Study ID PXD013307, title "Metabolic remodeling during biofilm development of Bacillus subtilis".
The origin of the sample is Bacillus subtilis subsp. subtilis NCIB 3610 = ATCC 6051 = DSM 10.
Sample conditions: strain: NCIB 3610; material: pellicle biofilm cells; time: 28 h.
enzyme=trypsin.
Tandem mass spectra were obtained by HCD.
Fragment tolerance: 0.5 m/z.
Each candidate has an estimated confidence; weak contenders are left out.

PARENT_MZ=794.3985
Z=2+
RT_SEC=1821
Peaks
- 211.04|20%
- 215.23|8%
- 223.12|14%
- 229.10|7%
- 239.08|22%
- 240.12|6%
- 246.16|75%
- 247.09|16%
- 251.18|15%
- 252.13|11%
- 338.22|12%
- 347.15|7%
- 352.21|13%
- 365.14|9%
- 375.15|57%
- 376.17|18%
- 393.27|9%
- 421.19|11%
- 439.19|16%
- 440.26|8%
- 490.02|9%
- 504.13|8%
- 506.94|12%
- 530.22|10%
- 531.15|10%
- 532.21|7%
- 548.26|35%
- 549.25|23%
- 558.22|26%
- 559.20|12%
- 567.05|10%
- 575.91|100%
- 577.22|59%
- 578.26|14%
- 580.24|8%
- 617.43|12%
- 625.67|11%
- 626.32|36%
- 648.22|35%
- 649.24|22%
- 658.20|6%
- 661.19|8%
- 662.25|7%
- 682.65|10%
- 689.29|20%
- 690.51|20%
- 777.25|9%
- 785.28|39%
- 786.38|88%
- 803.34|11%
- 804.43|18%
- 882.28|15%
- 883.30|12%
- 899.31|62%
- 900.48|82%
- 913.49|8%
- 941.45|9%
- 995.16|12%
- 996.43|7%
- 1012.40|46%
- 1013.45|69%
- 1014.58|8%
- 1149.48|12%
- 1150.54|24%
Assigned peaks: y_2 +AR (246.16), y_3 +E (375.15), y_4 +D (490.02), y_5 +S (577.22), y_6 +A (648.22), y_8 +NH (899.31), y_9 +L (1012.40), y_9 2+ (506.94), y_10 +H (1149.48), y_11 2+ +T (625.67), b_3 +[-17.0265]-QII (338.22), b_4 +T (439.19), b_6 +HL (689.29), b_7 +N (803.34), y_2-NH3 (229.10), y_8-NH3 (882.28), b_4-H2O (421.19), b_5-H2O (558.22), a_5 (548.26), y_7 2+ or b_7-H2O 2+ (393.27), y_3 13C (376.17), y_5 13C (578.26)
Leading candidate: [-17.0265]-QIITHLNHASDEAR
Probability correct: 99%
Also possible: none
Mods: cyclisation to pyroglutamate on the N-terminus
Elemental formula: C67H106N22O23
Matched intensity: 40%
Bonds covered: 10 of 13
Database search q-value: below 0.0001
From protein: Uncharacterized methyltransferase YcgJ (ycgJ, O31474)
Location: 212-225
Taxon: Bacillus subtilis